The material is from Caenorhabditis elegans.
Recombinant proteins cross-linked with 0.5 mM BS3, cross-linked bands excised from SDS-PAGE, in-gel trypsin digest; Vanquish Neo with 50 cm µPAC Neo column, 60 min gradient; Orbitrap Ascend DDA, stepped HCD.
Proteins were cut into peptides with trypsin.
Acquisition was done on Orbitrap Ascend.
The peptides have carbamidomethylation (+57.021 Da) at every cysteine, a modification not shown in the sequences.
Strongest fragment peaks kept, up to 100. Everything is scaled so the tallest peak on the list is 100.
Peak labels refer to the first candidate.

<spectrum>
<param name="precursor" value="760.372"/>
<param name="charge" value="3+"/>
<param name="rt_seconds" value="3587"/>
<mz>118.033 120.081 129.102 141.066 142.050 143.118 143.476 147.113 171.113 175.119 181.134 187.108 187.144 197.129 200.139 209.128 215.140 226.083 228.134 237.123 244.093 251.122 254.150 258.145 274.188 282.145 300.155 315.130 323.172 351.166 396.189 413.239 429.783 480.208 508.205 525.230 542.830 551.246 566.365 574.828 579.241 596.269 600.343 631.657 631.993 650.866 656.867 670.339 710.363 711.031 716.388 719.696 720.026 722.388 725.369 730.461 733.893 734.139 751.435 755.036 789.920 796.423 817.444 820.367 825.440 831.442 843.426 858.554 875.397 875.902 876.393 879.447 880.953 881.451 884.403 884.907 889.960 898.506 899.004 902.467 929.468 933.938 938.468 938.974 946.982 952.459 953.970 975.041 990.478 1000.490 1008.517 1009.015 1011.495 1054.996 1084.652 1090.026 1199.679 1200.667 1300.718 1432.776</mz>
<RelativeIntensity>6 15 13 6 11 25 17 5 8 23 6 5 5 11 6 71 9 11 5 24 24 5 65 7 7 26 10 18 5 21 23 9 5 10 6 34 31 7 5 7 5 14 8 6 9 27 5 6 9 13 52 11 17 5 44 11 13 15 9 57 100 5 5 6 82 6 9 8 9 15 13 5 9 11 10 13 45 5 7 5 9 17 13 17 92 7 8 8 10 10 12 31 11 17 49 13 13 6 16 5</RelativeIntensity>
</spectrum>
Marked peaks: none
Proposed peptide: no peptide assigned